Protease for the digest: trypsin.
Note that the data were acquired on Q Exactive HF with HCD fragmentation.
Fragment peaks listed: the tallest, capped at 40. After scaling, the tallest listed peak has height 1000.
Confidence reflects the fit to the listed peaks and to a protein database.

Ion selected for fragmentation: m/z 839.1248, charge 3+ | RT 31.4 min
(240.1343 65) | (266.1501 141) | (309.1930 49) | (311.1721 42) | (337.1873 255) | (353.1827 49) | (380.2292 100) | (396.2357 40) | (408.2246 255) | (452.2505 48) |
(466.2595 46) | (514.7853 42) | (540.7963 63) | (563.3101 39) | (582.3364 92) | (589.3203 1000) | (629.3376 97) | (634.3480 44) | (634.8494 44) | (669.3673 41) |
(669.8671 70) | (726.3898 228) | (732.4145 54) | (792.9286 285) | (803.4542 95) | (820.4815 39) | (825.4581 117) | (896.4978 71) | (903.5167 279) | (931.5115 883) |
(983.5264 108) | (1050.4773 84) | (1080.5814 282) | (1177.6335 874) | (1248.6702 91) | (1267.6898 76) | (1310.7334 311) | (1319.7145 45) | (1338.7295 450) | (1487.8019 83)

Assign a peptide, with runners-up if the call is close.
AAPRPAPAAQPPAAAPPSAVGSPAAAPR [0.99]

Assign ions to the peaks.
240.1343 b3, 266.1501 int PAP, 311.1721 int APAA, 337.1873 int PAPA, 353.1827 int APPS, 396.2357 b4, 408.2246 int PAPAA, 452.2505 int PPSAV, 466.2595 b10++, 514.7853 b11++, 540.7963 y12++, 563.3101 b12++, 582.3364 y6, 589.3203 y13++, 634.3480 b14++, 634.8494 b14++ 13C, 669.3673 y7, 669.8671 b15++, 726.3898 y8, 732.4145 b8, 792.9286 y18++, 803.4542 b9, 825.4581 y9, 896.4978 y10, 903.5167 a10, 931.5115 b10, 983.5264 y11, 1080.5814 y12, 1177.6335 y13, 1248.6702 y14, 1267.6898 b14, 1310.7334 a15, 1319.7145 y15, 1338.7295 b15, 1487.8019 y17

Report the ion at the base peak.
The signal at m/z 589.3203 is annotated y13++: the last 13 residues (PPSAVGSPAAAPR), charge 2+.

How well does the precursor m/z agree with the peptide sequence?
The calculated m/z equals 839.1225; accordingly, the error equals +2.8 ppm.

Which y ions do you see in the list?
y6, y7, y8, y9, y10, y11, y12, y13, y14, y15, y17 and y18.